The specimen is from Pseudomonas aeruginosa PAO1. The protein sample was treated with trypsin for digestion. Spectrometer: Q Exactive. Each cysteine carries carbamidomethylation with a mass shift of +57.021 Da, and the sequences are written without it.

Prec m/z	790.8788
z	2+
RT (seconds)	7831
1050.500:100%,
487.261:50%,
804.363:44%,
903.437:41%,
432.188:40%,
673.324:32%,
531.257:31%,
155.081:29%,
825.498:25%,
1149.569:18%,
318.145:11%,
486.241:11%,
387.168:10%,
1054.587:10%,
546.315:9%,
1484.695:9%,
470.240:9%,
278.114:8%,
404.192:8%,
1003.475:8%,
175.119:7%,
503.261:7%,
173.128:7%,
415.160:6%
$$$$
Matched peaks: y1 175.119, y5 487.261, y7 673.324, y8 804.363, y9 903.437, y10 1050.500, y11 1149.569, b2 155.081, b3 318.145, b4 432.188, b5 531.257, y5-17 470.240, b4-17 415.160, a4 404.192, a5 503.261, int(YN) 278.114
Top hit: PGYNVFVMGEPGTGR
Posterior probability: 99%
Modifications: none
Formula: C70H105N19O21S
Mass error: -1.4 ppm
Source protein: endopeptidase La (PA4576, Q9HVK8)
Protein positions: 58-72
Protein's organism: Pseudomonas aeruginosa
Observed mass: 1579.743 Da
Order taken from the database: P1-G2, G9-E10, P11-G14